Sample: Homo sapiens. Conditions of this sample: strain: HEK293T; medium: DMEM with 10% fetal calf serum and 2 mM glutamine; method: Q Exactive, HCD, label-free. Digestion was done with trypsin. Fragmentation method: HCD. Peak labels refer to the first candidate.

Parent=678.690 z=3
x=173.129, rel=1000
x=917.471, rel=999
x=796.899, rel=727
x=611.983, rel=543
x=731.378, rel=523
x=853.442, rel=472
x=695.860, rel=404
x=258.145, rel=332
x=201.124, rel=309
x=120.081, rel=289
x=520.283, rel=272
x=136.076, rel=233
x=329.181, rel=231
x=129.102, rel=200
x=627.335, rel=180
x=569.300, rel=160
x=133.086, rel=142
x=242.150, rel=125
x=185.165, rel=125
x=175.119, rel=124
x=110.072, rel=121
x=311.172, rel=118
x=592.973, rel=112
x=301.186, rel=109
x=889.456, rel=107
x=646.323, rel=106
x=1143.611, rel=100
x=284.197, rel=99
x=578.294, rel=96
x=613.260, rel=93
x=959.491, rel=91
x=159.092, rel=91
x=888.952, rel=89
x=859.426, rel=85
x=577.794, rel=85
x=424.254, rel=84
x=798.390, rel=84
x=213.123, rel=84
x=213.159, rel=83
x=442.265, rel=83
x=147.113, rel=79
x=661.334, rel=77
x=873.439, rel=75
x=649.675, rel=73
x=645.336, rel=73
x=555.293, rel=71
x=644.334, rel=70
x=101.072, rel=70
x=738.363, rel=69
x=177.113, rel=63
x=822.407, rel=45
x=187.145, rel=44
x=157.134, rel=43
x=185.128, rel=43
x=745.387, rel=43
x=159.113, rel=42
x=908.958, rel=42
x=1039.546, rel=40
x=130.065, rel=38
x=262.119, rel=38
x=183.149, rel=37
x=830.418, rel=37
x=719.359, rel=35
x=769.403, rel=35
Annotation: 175.119 y1; 1039.546 y9; 520.283 y9 2+; 577.794 y10 2+; 627.335 y11 2+; 695.860 y12 2+; 731.378 y13 2+; 796.899 y14 2+; 853.442 y15 2+; 888.952 y16 2+; 592.973 y16 3+; 917.471 y17 2+; 611.983 y17 3+; 649.675 y18 3+; 201.124 b2; 258.145 b3; 329.181 b4; 442.265 b5; 908.958 y17-NH3 2+; 311.172 b4-H2O; 424.254 b5-H2O; 555.293 b6-H2O; 173.129 a2; 301.186 a4; 157.134 internal-AL-CO; 185.128 internal-AL; 185.165 internal-VI-CO; 213.159 internal-VI; 242.150 internal-IGA; 284.197 internal-AVI; 110.072 imm(H); 578.294 y10 2+ isotope; 889.456 y16 2+ isotope
Call: SIGALMAHVDAVIRHC(cam)AGR (confident, 99%)
PTMs: carbamidomethylation on C16
Formula: C85H144N30O24S2
Theoretical neutral mass: 2033.0411 Da
Matched intensity: 74%
Bond coverage: 11 of 18
Measured neutral mass: 2033.048 Da
Order taken from the database: A11-G18